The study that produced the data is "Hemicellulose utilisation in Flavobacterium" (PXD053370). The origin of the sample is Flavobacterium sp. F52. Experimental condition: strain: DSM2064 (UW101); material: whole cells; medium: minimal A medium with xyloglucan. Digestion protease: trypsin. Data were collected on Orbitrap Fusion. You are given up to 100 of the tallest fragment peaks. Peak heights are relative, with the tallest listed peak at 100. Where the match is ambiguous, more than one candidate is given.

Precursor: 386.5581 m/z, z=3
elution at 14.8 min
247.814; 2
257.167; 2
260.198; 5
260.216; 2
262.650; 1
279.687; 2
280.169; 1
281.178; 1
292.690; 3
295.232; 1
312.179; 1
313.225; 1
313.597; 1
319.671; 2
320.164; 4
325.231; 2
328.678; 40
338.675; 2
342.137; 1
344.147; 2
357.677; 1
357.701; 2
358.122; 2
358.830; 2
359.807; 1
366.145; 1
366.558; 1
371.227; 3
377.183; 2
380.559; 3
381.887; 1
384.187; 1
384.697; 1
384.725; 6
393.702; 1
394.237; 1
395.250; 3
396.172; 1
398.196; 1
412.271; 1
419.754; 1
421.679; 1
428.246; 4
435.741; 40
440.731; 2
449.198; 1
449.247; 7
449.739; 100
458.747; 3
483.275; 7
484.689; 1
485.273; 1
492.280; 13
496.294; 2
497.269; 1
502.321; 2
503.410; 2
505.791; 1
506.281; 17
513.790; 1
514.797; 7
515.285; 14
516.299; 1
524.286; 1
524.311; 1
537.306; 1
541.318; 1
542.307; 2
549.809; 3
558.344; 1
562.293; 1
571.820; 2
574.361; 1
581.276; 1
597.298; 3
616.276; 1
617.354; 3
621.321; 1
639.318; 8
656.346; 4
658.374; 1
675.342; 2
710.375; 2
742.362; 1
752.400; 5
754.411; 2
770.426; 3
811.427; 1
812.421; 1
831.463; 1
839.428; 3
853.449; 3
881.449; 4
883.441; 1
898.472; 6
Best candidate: RRVEDIELK (confidence 0.98)
Precursor error: -3.4 ppm; Intensity explained: 56%; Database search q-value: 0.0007; Order not fixed by the main ion series: R1-V3, I6-E7
Peak assignments: 260.198 = y2+, 502.321 = y4+, 617.354 = y5+, 412.271 = b3+, 541.318 = b4+, 656.346 = b5+, 328.678 = b5++, 898.472 = b7+, 449.739 = b7++, 506.281 = b8++, 371.227 = y3-H2O+, 492.280 = y8-H2O++, 395.250 = b3-NH3+, 524.286 = b4-NH3+, 262.650 = b4-NH3++, 639.318 = b5-NH3+, 319.671 = b5-H2O++, 320.164 = b5-NH3++, 752.400 = b6-NH3+, 881.449 = b7-NH3+, 440.731 = b7-H2O++, 497.269 = b8-H2O++, 380.559 = p-H2O+++, 344.147 = internal VED